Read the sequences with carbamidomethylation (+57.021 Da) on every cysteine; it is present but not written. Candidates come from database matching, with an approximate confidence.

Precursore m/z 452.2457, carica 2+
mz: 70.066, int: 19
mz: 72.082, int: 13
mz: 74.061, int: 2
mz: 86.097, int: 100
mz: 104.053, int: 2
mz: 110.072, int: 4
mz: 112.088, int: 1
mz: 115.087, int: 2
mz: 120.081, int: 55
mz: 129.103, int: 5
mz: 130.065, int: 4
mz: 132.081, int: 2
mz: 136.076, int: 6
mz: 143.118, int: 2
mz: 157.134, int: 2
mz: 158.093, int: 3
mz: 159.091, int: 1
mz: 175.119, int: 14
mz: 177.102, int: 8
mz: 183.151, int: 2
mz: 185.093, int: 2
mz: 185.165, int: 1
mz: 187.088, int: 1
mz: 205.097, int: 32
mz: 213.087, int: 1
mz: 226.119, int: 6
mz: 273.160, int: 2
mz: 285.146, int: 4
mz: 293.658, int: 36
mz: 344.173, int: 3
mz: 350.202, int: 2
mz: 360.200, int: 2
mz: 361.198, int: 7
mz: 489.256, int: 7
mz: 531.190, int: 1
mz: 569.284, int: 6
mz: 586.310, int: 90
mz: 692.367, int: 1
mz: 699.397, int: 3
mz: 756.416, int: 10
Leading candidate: FGLPQWR (0.99)
Mods: none
Share of listed intensity explained: 88%
Observed mass: 902.477 Da
Annotation: 86.10 [imm(L/I)] | 586.31 [y4] | 120.08 [imm(F)] | 293.66 [y4^2+] | 205.10 [b2] | 70.07 [imm(P)] | 175.12 [y1] | 756.42 [y6] | 177.10 [a2] | 489.26 [y3] | 361.20 [y2] | 226.12 [int. PQ] | 569.28 [y4-17] | 285.15 [y4-17^2+] | 699.40 [y5] | 158.09 [y1-17] | 344.17 [y2-17] | 350.20 [y5^2+] | 159.09 [imm(W)] | 187.09 [b2-18] | 112.09 [imm(R-17)]

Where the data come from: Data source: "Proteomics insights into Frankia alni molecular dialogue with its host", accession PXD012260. This one is from Frankia alni ACN14a. Sample details: strain: ACN14a. Protein cleavage by trypsin. Data were collected on Q Exactive.